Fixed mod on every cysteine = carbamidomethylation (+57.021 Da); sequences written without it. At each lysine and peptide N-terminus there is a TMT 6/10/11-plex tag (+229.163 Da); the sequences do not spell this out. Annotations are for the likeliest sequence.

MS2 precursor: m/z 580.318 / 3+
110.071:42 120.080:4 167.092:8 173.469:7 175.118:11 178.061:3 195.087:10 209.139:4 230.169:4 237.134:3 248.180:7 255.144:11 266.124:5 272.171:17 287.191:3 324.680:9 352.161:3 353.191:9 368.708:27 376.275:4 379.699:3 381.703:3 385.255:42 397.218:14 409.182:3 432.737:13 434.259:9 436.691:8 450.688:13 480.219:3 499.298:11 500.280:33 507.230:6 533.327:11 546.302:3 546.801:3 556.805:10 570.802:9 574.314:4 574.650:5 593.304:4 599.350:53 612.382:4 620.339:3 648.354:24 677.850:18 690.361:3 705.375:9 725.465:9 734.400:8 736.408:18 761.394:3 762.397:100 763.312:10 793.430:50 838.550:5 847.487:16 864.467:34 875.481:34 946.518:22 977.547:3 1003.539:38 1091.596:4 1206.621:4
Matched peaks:
175.118  y1 +R
272.171  y2 +P
385.255  y3 +I
500.280  y4 +D
599.350  y5 +V
736.408  y6 +H
368.708  y6²⁺
793.430  y7 +G
397.218  y7²⁺
864.467  y8 +A
432.737  y8²⁺
977.547  y9 +L
1091.596  y11 +GG
546.302  y11²⁺
1206.621  y12 +D
287.191  b1 +G
434.259  b2 +F
533.327  b3 +V
648.354  b4 +D
705.375  b5 +G
762.397  b6 +G
875.481  b7 +L
946.518  b8 +A
1003.539  b9 +G
570.802  b10²⁺ +H
620.339  b11²⁺ +V
677.850  b12²⁺ +D
255.144  y2-NH3
734.400  a6
847.487  a7
574.314  precursor-H2O³⁺
167.092  internal GH-CO
195.087  internal GH
209.139  internal HV-CO
237.134  internal HV
266.124  internal AGH
352.161  internal HVD
409.182  internal GHVD
110.071  immonium H
120.080  immonium F
230.169  tag ion
546.801  y11²⁺ iso1
574.650  precursor-H2O³⁺ iso1
Rank 1: GFVDGGLAGHVDIPR (confidence 0.99)
Modified residues: only the fixed ones | Elemental formula: C75[13C]4H124N21[15N]O22 | Calculated mass: 1737.9365 Da | Backbone bonds with an ion: 14 of 14 | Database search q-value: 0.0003 | Protein's organism: Chaetomium thermophilum | Stretches of unproven order: none

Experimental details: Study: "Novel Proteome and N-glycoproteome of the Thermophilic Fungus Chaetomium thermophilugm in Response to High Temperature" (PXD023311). This one is from Thermochaetoides thermophila. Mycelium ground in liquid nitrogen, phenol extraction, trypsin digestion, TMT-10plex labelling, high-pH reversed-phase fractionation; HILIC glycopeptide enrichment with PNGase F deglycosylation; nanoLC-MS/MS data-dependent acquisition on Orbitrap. Conditions of this sample: strain: CGMCC 3.17990; material: mycelium; medium: CCM medium; time: 3 days growth; temperature: 30, 50 and 55 °C mixed in one TMT set; fraction: 4. Proteolysis was carried out with trypsin. Fragment spectra were generated by HCD and measured on Q Exactive Plus.